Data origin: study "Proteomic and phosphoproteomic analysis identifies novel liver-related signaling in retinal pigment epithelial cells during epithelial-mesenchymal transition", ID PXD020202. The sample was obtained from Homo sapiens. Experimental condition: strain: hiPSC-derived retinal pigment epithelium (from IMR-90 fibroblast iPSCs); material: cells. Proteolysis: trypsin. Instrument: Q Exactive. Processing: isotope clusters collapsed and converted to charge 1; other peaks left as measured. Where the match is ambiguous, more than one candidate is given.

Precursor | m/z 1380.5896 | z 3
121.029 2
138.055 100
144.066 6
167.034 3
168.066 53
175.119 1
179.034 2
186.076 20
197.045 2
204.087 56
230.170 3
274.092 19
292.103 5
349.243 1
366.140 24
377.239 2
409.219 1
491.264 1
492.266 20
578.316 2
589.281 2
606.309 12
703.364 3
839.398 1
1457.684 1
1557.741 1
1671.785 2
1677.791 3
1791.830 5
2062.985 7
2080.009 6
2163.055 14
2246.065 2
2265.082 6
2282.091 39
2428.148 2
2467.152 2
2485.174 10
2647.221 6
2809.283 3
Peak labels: none
Leading candidate: none found
Observed mass: 4138.747 Da